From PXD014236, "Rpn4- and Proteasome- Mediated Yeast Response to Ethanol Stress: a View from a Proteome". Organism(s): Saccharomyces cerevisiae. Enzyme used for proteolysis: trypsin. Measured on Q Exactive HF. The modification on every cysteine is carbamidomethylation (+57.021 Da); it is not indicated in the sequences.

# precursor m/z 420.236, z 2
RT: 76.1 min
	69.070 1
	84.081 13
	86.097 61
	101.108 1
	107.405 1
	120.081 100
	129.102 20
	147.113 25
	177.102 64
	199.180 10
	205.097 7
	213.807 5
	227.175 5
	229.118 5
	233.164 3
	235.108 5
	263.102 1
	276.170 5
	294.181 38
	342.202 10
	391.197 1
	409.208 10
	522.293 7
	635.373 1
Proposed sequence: GFILDFK - very high
Modified residues: none; Molecular formula: C42H62N8O10; Bonds covered: 5 of 6; Source protein: Nuclear and cytoplasmic polyadenylated RNA-binding protein PUB1 (PUB1, P32588); Location: 365-371; Peptide ends: one end was not made by the enzyme
Ion assignments: {"imm(K-NH3)": 84.081, "imm(L/I)": 86.097, "imm(K)": 101.108, "imm(F)": 120.081, "y1-H2O": 129.102, "y1": 147.113, "a2": 177.102, "internal IL-CO": 199.180, "b2": 205.097, "internal IL": 227.175, "internal LD": 229.118, "internal DF-CO": 235.108, "internal DF": 263.102, "y2-H2O": 276.170, "y2": 294.181, "internal ILD": 342.202, "y3-H2O": 391.197, "y3": 409.208, "y4": 522.293, "y5": 635.373}